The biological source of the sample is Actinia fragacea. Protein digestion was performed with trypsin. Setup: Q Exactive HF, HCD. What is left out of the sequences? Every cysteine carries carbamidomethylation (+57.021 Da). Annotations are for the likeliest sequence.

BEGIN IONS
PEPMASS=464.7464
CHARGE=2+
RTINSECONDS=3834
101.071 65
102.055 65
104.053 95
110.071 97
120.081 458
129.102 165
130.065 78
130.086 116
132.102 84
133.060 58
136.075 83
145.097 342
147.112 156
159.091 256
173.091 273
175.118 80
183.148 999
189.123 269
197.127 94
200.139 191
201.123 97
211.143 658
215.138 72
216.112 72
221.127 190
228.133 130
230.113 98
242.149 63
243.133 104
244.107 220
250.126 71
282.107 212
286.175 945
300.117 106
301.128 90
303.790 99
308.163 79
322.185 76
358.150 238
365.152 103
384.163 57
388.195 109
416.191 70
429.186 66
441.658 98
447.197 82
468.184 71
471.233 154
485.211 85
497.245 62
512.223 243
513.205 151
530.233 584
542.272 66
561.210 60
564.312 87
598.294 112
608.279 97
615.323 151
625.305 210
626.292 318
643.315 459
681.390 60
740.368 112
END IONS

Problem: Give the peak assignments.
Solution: 189.12: y2 +IG; 286.18: y3 +P; 173.09: b2 +TA; 230.11: b3 +G; 416.19: b4 +W; 530.23: b5 +N; 643.32: b6 +I; 740.37: b7 +P; 512.22: b5-H2O; 513.21: b5-NH3; 625.31: b6-H2O; 626.29: b6-NH3; 145.10: a2; 388.20: a4; 615.32: a6; 358.15: int GWN; 429.19: int AGWN; 471.23: int GWNI; 159.09: W immonium

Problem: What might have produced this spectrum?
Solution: TAGWNIPIG (confident, 99%)